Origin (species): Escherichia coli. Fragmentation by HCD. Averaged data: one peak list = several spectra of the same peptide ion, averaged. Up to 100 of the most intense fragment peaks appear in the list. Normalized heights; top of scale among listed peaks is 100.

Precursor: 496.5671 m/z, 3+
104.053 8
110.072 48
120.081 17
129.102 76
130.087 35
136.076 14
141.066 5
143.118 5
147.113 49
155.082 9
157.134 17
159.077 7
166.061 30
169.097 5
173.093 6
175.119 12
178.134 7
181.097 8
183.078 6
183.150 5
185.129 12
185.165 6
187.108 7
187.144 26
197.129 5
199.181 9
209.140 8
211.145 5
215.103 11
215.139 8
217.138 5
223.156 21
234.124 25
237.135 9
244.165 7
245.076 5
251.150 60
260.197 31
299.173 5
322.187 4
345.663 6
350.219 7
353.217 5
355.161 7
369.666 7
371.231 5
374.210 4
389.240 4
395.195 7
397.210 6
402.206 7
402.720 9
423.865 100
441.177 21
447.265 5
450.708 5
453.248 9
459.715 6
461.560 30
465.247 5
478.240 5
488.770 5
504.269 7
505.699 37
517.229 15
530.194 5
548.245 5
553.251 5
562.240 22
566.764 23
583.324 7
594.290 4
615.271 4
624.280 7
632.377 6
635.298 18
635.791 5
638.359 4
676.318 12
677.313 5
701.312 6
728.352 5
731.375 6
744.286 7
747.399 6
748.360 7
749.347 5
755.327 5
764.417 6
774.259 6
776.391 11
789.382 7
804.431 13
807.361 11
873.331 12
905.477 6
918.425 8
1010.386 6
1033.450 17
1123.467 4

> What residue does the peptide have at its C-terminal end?
Residue: lysine (K).

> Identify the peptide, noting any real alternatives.
LHVDEAM[Carbamidomethyl]MDEIK
Estimated probability: 0.95

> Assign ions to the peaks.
[(104.053, "Imm-M"), (110.072, "Imm-H"), (129.102, "y1-H2O"), (130.087, "y1-NH3"), (147.113, "y1"), (223.156, "a2"), (251.150, "b2"), (260.197, "y2"), (350.219, "b3"), (371.231, "y3-H2O"), (389.240, "y3"), (465.247, "b4"), (504.269, "y4"), (594.290, "b5")]

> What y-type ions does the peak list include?
y1, y2, y3 and y4.

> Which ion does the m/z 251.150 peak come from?
m/z: 251.150 | Ion: b2 | Description: the first 2 residues (LH), charge 1+

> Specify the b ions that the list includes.
b2, b3, b4 and b5.